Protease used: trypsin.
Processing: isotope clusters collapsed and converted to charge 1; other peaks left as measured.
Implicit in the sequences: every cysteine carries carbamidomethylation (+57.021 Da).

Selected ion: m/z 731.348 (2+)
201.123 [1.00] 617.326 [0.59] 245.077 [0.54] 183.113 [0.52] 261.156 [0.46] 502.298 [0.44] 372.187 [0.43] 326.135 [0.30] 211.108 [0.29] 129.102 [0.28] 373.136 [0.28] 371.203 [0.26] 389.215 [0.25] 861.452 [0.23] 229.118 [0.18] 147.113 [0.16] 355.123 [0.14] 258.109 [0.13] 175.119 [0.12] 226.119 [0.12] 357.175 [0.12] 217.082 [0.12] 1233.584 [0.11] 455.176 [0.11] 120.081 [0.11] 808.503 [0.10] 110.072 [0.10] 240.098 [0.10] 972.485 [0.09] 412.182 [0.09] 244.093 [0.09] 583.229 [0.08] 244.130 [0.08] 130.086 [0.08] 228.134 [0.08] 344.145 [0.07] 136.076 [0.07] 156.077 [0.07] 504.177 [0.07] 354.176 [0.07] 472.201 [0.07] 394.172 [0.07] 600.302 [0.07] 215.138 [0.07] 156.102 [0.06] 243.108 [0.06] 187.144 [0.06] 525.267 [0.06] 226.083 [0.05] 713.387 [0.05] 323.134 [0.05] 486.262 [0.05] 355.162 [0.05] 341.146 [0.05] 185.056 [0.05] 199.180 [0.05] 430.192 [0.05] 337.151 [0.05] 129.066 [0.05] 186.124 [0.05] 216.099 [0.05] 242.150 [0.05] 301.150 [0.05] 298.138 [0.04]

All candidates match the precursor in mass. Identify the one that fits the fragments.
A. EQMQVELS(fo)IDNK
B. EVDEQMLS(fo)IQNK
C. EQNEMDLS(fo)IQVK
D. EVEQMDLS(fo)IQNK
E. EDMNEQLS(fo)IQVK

B fits best.

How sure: 0.90
Ions assigned:
m/z 147.113: y1
m/z 261.156: y2
m/z 389.215: y3
m/z 502.298: y4
m/z 617.326: y5
m/z 861.452: y7
m/z 1233.584: y10
m/z 229.118: b2
m/z 344.145: b3
m/z 129.102: y1-H2O
m/z 130.086: y1-NH3
m/z 244.130: y2-NH3
m/z 371.203: y3-H2O
m/z 372.187: y3-NH3
m/z 600.302: y5-NH3
m/z 713.387: y6-NH3
m/z 972.485: y8-NH3
m/z 211.108: b2-H2O
m/z 326.135: b3-H2O
m/z 455.176: b4-H2O
m/z 201.123: a2
m/z 217.082: int DE-CO
m/z 240.098: int EQ-H2O
m/z 242.150: int IQ
m/z 243.108: int QN
m/z 245.077: int DE
m/z 258.109: int EQ
m/z 355.123: int DEQ-H2O
m/z 357.175: int S(fo)IQ
m/z 373.136: int DEQ
m/z 472.201: int VDEQ
m/z 504.177: int DEQM